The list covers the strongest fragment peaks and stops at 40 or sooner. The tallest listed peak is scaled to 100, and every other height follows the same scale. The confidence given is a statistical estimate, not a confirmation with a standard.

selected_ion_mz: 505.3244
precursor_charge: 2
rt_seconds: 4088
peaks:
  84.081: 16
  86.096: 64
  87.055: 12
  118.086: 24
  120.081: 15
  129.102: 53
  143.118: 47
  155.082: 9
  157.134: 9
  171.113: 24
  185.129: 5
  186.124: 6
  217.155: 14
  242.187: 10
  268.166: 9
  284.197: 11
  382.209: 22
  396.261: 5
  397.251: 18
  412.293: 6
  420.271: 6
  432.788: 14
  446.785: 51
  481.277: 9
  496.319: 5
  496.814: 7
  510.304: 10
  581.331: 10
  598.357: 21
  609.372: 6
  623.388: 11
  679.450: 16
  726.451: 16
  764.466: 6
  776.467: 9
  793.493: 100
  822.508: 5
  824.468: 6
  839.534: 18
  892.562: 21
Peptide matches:
- GLLKPGLNVV (99%)
Mass error: +1.1 ppm
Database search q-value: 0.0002
Species: Homo sapiens
Order not fixed by the main ion series: G1-L2, P5-L7
Annotated peaks: 793.493 = b8, 86.096 = imm. L/I, 446.785 = b9++, 143.118 = a2, 171.113 = b2, 118.086 = y1, 382.209 = internal-PGLN, 892.562 = b9, 598.357 = y6, 839.534 = y8, 397.251 = b8++, 84.081 = imm. K-NH3, 679.450 = b7, 726.451 = y7, 217.155 = y2, 87.055 = imm. N, 284.197 = b3, 242.187 = internal-LK, 581.331 = y6-NH3, 481.277 = internal-PGLNV, 268.166 = internal-PGL, 776.467 = b8-NH3, 155.082 = internal-PG, 496.814 = precursor-NH3++, 412.293 = b4, 420.271 = y8++, 396.261 = internal-LKPG, 496.319 = precursor-H2O++, 822.508 = y8-NH3

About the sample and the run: The origin of the sample is Homo sapiens. Sample details: run type: fraction series; strain: SK-N-MC expressing HLA-A*02:01; material: cells; health: Ewing sarcoma; treatment: interferon gamma; dose: 100 IU/mL; time: 24 h; extract: HLA class I peptides (bb7.2 immunoprecipitation); fraction: 3. Peptides analyzed as is, no protease digest. Fragment spectra were generated by HCD and measured on Orbitrap Fusion.